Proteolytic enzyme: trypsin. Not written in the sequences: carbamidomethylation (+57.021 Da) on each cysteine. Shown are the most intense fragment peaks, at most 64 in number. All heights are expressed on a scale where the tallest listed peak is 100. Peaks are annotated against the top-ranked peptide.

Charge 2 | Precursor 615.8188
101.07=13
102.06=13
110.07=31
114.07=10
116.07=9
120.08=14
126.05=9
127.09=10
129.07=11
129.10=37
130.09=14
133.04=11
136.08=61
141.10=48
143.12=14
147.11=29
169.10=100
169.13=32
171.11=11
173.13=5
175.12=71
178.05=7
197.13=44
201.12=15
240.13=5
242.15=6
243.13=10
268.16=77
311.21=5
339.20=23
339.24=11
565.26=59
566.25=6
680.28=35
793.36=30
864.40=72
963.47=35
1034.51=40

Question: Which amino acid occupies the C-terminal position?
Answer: R (arginine).

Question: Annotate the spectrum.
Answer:
| m/z | ion |
|---|---|
| 175.12 | y1+ |
| 565.26 | y5+ |
| 680.28 | y6+ |
| 793.36 | y7+ |
| 864.40 | y8+ |
| 963.47 | y9+ |
| 1034.51 | y10+ |
| 197.13 | b2+ |
| 268.16 | b3+ |
| 169.13 | a2+ |
| 141.10 | internal-PA-CO |
| 143.12 | internal-AV-CO |
| 169.10 | internal-PA |
| 171.11 | internal-AV |
| 242.15 | internal-AVA |
| 339.20 | internal-PAVA |

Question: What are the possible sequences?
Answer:
  VPAVALDSSTDR: very high, 99%

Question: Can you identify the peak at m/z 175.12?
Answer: The peak at m/z 175.12 is y1+: the last residue (R), charge 1+.

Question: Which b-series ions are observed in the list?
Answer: b2 and b3.

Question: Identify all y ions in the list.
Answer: y1, y5, y6, y7, y8, y9 and y10.